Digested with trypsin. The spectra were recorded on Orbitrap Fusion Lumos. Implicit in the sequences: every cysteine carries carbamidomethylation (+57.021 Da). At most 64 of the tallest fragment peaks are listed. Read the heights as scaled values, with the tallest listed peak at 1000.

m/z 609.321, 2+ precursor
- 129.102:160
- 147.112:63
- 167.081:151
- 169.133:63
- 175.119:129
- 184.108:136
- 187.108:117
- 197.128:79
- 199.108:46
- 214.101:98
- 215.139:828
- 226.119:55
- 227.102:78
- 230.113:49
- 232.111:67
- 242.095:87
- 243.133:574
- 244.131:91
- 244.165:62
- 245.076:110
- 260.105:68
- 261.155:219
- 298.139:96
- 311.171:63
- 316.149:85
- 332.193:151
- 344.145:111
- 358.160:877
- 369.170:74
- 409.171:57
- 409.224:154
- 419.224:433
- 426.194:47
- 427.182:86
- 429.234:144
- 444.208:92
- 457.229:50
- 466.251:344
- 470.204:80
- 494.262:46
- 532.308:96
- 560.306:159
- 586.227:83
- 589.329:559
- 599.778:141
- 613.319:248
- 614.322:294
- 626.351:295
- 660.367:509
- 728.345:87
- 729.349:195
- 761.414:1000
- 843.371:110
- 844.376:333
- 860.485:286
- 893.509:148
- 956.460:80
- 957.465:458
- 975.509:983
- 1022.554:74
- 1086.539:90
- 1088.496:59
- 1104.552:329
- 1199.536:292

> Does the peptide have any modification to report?
Modifications to report: none.

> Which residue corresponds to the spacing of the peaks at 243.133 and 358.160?
The spacing of 115.027 matches aspartate (D), whose residue mass is 115.027.

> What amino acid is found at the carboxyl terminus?
Residue: lysine (K).

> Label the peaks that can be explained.
y1: 147.112
y2: 261.155
y3: 332.193
y4: 419.224
y5: 532.308
y6: 589.329
y7: 660.367
y8: 761.414
y9: 860.485
y10: 975.509
y11: 1104.552
b2: 243.133
b3: 358.160
b4: 457.229
y1-H2O: 129.102
y2-NH3: 244.131
y11-H2O: 1086.539
a2: 215.139
a4: 429.234
int. TAG: 230.113
int. ED: 245.076
int. DVT-H2O: 298.139
int. DVT: 316.149
int. EDV: 344.145

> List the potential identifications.
IEDVTAGLSANK, probability 99%

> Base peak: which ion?
m/z 761.414 is due to y8, that is, the last 8 residues (TAGLSANK), charge 1+.